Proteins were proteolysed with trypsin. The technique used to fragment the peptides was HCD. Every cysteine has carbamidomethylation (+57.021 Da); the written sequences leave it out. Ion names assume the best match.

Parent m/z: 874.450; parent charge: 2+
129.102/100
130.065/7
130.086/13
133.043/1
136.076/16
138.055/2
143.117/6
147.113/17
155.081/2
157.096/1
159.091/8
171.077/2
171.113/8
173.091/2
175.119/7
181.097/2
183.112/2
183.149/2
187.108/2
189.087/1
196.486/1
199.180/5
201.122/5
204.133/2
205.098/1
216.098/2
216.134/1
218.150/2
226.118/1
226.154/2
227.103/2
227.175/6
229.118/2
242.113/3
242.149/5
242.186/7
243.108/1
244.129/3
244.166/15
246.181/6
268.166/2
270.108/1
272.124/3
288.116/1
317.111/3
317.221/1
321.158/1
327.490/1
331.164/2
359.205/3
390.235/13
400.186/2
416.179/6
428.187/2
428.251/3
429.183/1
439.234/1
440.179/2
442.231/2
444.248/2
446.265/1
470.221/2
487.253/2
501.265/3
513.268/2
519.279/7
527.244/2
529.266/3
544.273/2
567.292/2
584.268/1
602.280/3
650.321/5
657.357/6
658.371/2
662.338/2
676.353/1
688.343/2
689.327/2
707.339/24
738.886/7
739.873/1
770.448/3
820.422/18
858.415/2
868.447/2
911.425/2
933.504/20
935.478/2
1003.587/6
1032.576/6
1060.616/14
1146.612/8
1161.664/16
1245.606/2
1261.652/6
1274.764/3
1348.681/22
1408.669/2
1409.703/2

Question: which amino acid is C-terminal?
Lysine, i.e. K.

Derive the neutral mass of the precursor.
It is 1746.885 Da, since (m/z − 1.00728) × 2 gives that value.

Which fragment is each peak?
y1 +K	147.113
y2 +V	246.181
y4 +GS	390.235
y5 +E	519.279
y6 +M	650.321
y7 +G	707.339
y8 +L	820.422
y9 +L	933.504
y10 +V	1032.576
y11 +N	1146.612
y12 +D	1261.652
y13 +S	1348.681
y14^2 +K	738.886
b2 +(carb)-DI	272.124
b4 +KS	487.253
b5 +D	602.280
y1-H2O	129.102
y1-NH3	130.086
y5-H2O	501.265
y7-H2O	689.327
b4-NH3	470.221
b5-H2O	584.268
a2	244.129
internal-SDN	317.111
internal-SDNV	416.179
internal-DNVL	442.231
internal-IKSD	444.248

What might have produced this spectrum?
(carb)-DIKSDNVLLGMEGSVK
Confidence: almost certain
Other contenders: none in contention

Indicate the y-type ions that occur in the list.
y1, y2, y4, y5, y6, y7, y8, y9, y10, y11, y12, y13 and y14.